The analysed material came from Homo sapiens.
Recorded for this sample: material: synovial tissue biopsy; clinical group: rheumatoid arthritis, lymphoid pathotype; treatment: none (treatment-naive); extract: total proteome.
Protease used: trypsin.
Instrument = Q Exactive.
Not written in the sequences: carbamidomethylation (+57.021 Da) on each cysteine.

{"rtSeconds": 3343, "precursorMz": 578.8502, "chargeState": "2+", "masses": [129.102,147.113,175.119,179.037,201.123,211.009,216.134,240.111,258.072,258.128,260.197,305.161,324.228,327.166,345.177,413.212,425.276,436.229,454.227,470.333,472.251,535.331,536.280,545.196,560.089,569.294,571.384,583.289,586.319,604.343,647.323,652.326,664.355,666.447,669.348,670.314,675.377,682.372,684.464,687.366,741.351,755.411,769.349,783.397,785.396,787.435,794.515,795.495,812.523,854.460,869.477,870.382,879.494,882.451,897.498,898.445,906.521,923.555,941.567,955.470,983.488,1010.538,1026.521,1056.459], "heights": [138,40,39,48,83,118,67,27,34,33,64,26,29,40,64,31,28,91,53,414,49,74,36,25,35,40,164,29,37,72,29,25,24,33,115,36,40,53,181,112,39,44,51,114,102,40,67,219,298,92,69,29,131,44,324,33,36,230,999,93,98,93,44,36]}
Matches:
1) SKEQLTPLIK [firm, 99%]
Molecular formula: C52H93N13O16; Calculated monoisotopic mass: 1155.6863 Da; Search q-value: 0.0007; Taxon: Homo sapiens; Measured neutral mass: 1155.686 Da; Order taken from the database: P7-L8
Fragment matches:
- y1-H2O, 129.102
- y1, 147.113
- b2, 216.134
- y2, 260.197
- internal PLI, 324.228
- b3-H2O, 327.166
- b3, 345.177
- internal LTPL, 425.276
- y4, 470.333
- y9(2+), 535.331
- b5-NH3, 569.294
- y5, 571.384
- b5, 586.319
- y6, 684.464
- b6, 687.366
- y7-H2O, 794.515
- y7-NH3, 795.495
- y7, 812.523
- b8-H2O, 879.494
- b8, 897.498
- y8-H2O, 923.555
- y8, 941.567